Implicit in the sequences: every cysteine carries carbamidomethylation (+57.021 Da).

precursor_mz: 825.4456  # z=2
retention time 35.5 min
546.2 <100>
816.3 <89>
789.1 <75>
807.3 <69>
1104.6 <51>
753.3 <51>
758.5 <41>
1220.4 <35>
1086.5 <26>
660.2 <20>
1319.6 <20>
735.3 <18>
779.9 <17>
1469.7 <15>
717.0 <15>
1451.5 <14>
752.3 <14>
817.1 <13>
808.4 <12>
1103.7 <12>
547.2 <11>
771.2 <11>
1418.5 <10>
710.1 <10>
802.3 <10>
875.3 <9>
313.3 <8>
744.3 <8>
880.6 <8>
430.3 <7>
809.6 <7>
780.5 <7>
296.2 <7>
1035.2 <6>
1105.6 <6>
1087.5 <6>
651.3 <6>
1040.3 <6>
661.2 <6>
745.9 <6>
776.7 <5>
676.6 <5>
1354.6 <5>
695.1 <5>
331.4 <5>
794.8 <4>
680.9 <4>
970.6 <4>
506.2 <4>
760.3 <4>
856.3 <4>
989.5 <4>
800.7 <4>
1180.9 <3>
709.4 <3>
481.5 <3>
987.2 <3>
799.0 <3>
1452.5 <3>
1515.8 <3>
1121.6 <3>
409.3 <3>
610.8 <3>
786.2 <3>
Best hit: K[Label:13C(6)]PVVGQCTIDHLDR[Label:13C(6)]
Reliability: very high
Runners-up: none close
PTMs: a heavy SILAC label on K1 and a heavy SILAC label on R14; Chemical formula: C57[13C]12H116N22O22S; Taxon: Mus musculus; Measured neutral mass: 1648.877 Da; Order not fixed by the main ion series: G5-C7, T8-I9
Fragment matches: 296.2 y(2), 409.3 y(3), 546.2 y(4), 875.3 y(7), 1220.4 y(10), 610.8 y(10)^2, 1319.6 y(11), 660.2 y(11)^2, 1418.5 y(12), 710.1 y(12)^2, 1515.8 y(13), 758.5 y(13)^2, 430.3 b(4), 989.5 b(9), 1104.6 b(10), 1354.6 b(12), 1469.7 b(13), 735.3 b(13)^2, 651.3 y(11)-H2O^2, 313.3 b(3)-H2O, 1086.5 b(10)-H2O, 816.3 precursor-H2O^2, 547.2 y(4) M+1, 1105.6 b(10) M+1

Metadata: Sample organism: Mus musculus. Experimental condition: strain: TtT/GF; material: cultured cells; silac mix: vehicle (light) and TGFβ (heavy); fraction: fraction 15. Digest: trypsin. Mass spectrometer: LTQ Orbitrap. Fragments were measured at unit resolution, so match them within 0.5 m/z.